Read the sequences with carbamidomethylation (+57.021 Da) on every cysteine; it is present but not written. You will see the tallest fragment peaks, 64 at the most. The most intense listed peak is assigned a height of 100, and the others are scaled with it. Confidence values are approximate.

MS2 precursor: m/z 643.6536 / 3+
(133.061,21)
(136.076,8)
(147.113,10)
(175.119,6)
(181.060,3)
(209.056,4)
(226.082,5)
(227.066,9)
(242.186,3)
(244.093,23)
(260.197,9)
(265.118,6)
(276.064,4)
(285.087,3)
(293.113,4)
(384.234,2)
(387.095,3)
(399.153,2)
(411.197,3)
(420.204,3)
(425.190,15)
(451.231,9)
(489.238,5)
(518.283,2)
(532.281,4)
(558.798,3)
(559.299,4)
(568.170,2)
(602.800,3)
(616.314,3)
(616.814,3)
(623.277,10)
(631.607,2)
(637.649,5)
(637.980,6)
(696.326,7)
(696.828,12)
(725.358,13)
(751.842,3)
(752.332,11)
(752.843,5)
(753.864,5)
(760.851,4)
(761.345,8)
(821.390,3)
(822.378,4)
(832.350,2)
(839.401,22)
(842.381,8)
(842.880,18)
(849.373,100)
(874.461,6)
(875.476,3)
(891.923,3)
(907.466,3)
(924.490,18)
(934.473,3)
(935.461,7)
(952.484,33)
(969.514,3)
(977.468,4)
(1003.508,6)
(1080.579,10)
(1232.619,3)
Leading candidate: QVRPEDNLKPEGDFER (very high)
Modifications: none; Elemental formula: C82H129N25O29; Error: +0.1 ppm; Share of listed intensity explained: 56%; Cleavages seen: 8 of 15; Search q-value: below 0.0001; Measured neutral mass: 1927.939 Da; Order taken from the database: Q1-R3, P4-D6, P10-E11, G12-D13, F14-E15
Ion assignments: y1 = 175.119 | y3 = 451.231 | y5 = 623.277 | y7 = 849.373 | y7++ = 425.190 | y8 = 977.468 | y8++ = 489.238 | y10++ = 602.800 | b3 = 384.234 | b6 = 725.358 | b7 = 839.401 | b7++ = 420.204 | b8 = 952.484 | b9 = 1080.579 | y7-NH3 = 832.350 | b7-H2O = 821.390 | b7-NH3 = 822.378 | b7-H2O++ = 411.197 | b8-H2O = 934.473 | b8-NH3 = 935.461 | b9-NH3++ = 532.281 | a8 = 924.490 | precursor-H2O+++ = 637.649 | precursor-NH3+++ = 637.980 | internal-LK = 242.186 | internal-PEGD = 399.153

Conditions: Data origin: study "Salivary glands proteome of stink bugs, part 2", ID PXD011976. This one is from Nezara viridula. Conditions of this sample: material: salivary glands; sex and stage: mature female; extract: soluble protein extract, trypsin digest. The protein sample was treated with trypsin for digestion. Instrument = Q Exactive Plus.